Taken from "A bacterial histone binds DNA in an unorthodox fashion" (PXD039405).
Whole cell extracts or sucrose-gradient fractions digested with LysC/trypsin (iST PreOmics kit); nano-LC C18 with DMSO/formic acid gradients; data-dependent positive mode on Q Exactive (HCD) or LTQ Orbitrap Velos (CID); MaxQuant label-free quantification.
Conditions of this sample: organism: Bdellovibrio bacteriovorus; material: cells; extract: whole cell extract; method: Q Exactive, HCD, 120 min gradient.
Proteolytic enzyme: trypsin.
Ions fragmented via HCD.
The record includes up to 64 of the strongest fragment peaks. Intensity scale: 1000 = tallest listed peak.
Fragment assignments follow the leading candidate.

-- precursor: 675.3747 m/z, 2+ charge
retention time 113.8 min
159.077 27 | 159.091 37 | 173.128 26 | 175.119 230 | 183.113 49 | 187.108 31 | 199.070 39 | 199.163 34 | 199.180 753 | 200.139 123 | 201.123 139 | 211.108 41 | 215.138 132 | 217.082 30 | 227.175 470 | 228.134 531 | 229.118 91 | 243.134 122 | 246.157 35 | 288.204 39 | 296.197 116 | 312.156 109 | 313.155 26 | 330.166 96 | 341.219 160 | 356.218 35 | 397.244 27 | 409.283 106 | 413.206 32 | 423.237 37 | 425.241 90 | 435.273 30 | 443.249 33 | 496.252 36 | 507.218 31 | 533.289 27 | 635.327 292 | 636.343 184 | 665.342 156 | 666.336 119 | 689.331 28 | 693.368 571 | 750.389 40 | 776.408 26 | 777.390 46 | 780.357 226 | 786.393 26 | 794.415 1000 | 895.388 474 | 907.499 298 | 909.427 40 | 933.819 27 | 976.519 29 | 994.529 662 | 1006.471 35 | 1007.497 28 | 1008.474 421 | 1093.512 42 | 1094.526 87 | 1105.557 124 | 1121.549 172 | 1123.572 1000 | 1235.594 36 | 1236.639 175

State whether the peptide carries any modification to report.
No, none to report.

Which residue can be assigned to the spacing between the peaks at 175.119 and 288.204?
The two peaks differ by 113.085; this matches leucine or isoleucine (L/I), residue mass 113.084.

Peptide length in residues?
Number of residues: 12.

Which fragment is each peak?
794.415 -> y7 | 1123.572 -> y10 | 199.180 -> a2 | 994.529 -> y9 | 693.368 -> y6 | 227.175 -> b2 | 907.499 -> y8 | 175.119 -> y1 | 636.343 -> y5 | 201.123 -> internal-SL | 215.138 -> internal-LT | 1105.557 -> y10-H2O | 243.134 -> internal-LE | 312.156 -> internal-LES-H2O | 330.166 -> internal-LES | 425.241 -> b4-H2O | 183.113 -> internal-SL-H2O | 777.390 -> y7-NH3 | 288.204 -> y2 | 199.070 -> internal-ES-H2O | 356.218 -> b3 | 443.249 -> b4 | 435.273 -> y3 | 217.082 -> internal-ES | 976.519 -> y9-H2O | 159.077 -> internal-TG | 776.408 -> y7-H2O | 173.128 -> internal-SL-CO

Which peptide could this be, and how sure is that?
ILESLTGSNFIR, high

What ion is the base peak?
The peak at m/z 794.415 is the ion y7, which here means the last 7 residues (TGSNFIR), charge 1+.

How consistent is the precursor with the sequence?
Theoretical m/z 675.3748; mass error -0.2 ppm.